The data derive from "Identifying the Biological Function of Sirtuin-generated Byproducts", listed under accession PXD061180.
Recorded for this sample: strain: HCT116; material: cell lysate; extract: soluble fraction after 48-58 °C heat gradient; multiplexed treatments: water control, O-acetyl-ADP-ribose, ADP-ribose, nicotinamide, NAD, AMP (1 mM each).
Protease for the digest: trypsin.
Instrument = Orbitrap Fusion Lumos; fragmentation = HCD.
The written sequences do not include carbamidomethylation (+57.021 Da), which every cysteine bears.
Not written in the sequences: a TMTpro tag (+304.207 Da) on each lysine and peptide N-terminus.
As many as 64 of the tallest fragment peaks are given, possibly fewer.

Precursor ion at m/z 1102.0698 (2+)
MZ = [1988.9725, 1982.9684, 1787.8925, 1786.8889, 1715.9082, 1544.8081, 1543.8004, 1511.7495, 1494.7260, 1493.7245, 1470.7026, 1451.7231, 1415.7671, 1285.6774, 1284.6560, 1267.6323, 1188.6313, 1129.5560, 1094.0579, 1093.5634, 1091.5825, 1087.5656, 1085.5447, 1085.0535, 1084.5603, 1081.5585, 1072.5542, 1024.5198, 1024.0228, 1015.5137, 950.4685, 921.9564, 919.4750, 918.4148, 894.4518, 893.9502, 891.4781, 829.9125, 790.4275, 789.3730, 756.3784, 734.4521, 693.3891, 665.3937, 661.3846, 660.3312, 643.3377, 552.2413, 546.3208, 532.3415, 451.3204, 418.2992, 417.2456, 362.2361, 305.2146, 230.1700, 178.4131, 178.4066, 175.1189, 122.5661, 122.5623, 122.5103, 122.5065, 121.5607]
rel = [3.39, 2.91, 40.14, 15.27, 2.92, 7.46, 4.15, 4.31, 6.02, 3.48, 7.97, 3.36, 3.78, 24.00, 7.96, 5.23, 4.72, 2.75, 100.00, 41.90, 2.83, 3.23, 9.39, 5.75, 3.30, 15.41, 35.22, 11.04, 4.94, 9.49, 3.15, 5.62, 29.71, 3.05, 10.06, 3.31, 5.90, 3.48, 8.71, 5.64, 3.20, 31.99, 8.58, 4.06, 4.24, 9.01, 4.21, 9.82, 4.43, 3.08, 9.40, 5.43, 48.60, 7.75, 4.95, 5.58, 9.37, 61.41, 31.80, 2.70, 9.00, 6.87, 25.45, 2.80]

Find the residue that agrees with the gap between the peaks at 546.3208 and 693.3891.
The residue mass of phenylalanine (F) is 147.0684, which matches the gap of 147.0683.

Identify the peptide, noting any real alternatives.
  GPSFPEPLREEQDLER 99%

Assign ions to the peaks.
175.1189 is y1 | 305.2146 is tag ion | 362.2361 is b1 | 417.2456 is y3 | 546.3208 is b3 | 660.3312 is y5 | 665.3937 is a4 | 693.3891 is b4 | 789.3730 is y6 | 893.9502 is b13++ | 918.4148 is y7 | 1093.5634 is parent-NH3++ | 1094.0579 is parent-NH3++ iso1 | 1267.6323 is y10-NH3 | 1284.6560 is y10 | 1493.7245 is y12-NH3 | 1494.7260 is y12-NH3 iso1 | 1543.8004 is b11 | 1544.8081 is b11 iso1 | 1786.8889 is b13

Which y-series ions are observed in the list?
y1, y3, y5, y6, y7 and y10.

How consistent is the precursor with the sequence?
m/z (calc) = 1102.0694; error = +0.4 ppm.

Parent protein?
Uroporphyrinogen decarboxylase (UROD, P06132), residues 105 to 120.

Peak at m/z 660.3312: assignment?
At m/z 660.3312: y5, corresponding to the last 5 residues (QDLER), charge 1+.